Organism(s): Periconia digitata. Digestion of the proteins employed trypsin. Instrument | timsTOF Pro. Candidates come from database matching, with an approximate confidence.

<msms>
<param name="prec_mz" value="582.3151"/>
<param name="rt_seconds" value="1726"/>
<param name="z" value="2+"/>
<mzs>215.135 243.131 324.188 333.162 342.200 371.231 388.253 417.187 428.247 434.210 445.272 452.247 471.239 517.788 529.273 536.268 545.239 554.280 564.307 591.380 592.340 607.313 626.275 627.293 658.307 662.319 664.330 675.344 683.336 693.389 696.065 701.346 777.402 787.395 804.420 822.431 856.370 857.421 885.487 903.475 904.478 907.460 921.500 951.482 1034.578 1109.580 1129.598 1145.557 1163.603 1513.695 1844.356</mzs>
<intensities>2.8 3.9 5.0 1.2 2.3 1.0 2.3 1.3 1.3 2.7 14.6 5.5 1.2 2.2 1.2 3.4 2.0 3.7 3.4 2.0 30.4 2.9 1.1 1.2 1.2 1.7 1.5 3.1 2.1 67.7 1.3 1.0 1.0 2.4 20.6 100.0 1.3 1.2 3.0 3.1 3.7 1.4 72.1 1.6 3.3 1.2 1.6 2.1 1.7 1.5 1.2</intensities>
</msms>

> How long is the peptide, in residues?
A total of 10 residues.

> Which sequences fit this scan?
ELVETFGQLK [99%]

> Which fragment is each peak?
a2 = 215.135; b2 = 243.131; b3-H2O = 324.188; b3 = 342.200; y3-NH3 = 371.231; y3 = 388.253; y4-NH3 = 428.247; y4 = 445.272; y8-H2O^2+ = 452.247; b4 = 471.239; y9^2+ = 517.788; b5-H2O = 554.280; y5 = 592.340; y6 = 693.389; b6-H2O = 701.346; y7-H2O = 804.420; y7 = 822.431; y8-H2O = 903.475; y8-NH3 = 904.478; y8 = 921.500; y9 = 1034.578

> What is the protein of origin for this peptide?
Splicing factor U2AF subunit (PDIGIT_LOCUS5156, A0A9W4XTD2), residues 404 to 413.

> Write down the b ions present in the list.
b2, b3 and b4.